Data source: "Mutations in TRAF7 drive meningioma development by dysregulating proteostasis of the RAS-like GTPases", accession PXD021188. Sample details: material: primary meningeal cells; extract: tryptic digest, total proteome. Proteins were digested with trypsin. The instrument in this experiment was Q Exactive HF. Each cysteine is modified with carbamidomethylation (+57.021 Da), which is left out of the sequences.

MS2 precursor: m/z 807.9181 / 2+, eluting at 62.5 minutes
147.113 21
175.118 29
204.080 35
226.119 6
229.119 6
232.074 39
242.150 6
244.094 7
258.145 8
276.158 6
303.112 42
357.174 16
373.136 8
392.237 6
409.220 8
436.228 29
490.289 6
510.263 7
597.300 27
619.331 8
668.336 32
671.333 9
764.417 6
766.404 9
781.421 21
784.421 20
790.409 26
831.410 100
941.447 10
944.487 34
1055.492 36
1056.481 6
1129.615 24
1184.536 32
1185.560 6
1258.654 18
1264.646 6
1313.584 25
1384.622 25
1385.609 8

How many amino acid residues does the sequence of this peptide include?
Residue count: 14.

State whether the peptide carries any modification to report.
The answer is no.

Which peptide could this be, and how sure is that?
IDQEGKIPDETLEK
Estimated confidence: very strong

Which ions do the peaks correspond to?
147.113 y1 | 229.119 b2 | 258.145 y2-H2O | 276.158 y2 | 357.174 b3 | 373.136 internal-DQE | 490.289 y4 | 619.331 y5 | 671.333 b6 | 766.404 b7-H2O | 784.421 b7 | 831.410 y7 | 944.487 y8 | 1129.615 y10 | 1258.654 y11

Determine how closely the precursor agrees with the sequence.
Calc. m/z 807.9147, error +4.2 ppm.

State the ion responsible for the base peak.
At m/z 831.410: y7, corresponding to the last 7 residues (PDETLEK), charge 1+.